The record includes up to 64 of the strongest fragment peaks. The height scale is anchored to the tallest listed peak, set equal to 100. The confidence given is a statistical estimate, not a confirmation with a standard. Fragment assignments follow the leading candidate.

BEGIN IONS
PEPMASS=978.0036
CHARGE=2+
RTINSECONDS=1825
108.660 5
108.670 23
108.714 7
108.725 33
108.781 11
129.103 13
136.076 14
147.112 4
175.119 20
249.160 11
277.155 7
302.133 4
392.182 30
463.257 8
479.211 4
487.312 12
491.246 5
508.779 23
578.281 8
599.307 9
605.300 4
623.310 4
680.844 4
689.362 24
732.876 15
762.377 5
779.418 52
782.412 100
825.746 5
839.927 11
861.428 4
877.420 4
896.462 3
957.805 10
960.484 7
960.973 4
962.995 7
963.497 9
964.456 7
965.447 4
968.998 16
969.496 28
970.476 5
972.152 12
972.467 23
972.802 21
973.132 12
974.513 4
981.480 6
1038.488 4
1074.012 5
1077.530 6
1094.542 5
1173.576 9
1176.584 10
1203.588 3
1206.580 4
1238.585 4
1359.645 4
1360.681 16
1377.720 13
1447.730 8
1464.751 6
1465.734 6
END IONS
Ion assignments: 175.119 y1 +R, 487.312 y4 +VGR, 779.418 y6 +YE, 981.480 y8 +SD, 1094.542 y9 +I, 1377.720 y12 +PSV, 689.362 y12^2+, 1464.751 y13 +S, 732.876 y13^2+, 782.412 y14^2+ +V, 839.927 y15^2+ +D, 896.462 y16^2+ +L, 277.155 b2 +YL, 392.182 b3 +D, 491.246 b4 +V, 578.281 b5 +S, 762.377 b7 +PS, 861.428 b8 +V, 974.513 b9 +I, 1176.584 b11 +SD, 877.420 y7-NH3, 964.456 y8-NH3, 1077.530 y9-NH3, 1360.681 y12-NH3, 680.844 y12-NH3^2+, 1447.730 y13-NH3, 249.160 a2, 463.257 a4, 968.998 prec-H2O^2+, 969.496 prec-NH3^2+, 302.133 DVS internal, 479.211 ISDY internal, 599.307 PSVISD internal, 136.076 immonium Y
Possible sequences:
  YLDVSPSVISDYEVGRR, probability 0.99
PTMs: none
Precursor error: +6.7 ppm
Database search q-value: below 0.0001
Protein match: HTH cro/C1-type domain-containing protein (MMP1210, Q6LXY4)
Measured neutral mass: 1953.993 Da
Order taken from the database: P6-S7, S10-D11, Y12-E13, V14-R16

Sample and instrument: Organisms in this study: Nitratidesulfovibrio vulgaris str. Hildenborough and Methanococcus maripaludis S2. Sample details: treatment: monoculture; material: whole cells; medium: CCMA medium, anaerobic, 37 °C; time: stationary phase. For digestion, trypsin was used. Fragment spectra were generated by HCD and measured on Orbitrap Exploris 480.